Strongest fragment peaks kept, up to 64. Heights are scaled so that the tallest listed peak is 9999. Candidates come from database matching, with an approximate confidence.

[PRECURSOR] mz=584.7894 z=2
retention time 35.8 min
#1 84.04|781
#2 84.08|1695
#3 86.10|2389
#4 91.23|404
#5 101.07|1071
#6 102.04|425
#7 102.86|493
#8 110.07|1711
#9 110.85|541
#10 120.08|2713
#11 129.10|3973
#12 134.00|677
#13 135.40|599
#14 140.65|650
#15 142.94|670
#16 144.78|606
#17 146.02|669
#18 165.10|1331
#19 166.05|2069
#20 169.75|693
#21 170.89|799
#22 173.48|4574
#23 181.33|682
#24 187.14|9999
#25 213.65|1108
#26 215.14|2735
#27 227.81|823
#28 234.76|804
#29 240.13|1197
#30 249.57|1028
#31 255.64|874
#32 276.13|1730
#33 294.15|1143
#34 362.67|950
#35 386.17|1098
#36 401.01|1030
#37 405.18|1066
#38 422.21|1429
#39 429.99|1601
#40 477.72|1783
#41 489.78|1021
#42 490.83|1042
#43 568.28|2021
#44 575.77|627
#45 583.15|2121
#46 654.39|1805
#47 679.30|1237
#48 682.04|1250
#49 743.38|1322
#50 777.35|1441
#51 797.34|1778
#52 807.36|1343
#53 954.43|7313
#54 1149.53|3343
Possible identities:
1) TLFQEQQKM(+15.99): 0.99
Formula: C50H81N13O17S | Theoretical neutral mass: 1167.5594 Da | Error: +4.1 ppm | Explained intensity: 48% | Bond coverage: 6 of 8 | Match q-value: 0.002 | Species: Homo sapiens | Observed mass: 1167.564 Da
Peak assignments: 84.04: imm(E-H2O), 84.08: imm(K-NH3), 86.10: imm(L/I), 101.07: imm(Q), 120.08: imm(F), 166.05: y1, 187.14: a2, 215.14: b2, 276.13: int FQ, 294.15: y2, 386.17: int QEQ, 405.18: y3-NH3, 422.21: y3, 477.72: y7²⁺, 575.77: precursor-H2O²⁺, 679.30: y5, 807.36: y6, 954.43: y7

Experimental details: Biological source: Homo sapiens. Sample conditions: run type: fraction series; strain: SK-N-MC expressing HLA-A*02:01; material: cells; health: Ewing sarcoma; treatment: untreated; extract: HLA class I peptides (bb7.2 immunoprecipitation); fraction: 7. Digestion: none; peptides measured without protease treatment. Data acquired on Orbitrap Fusion.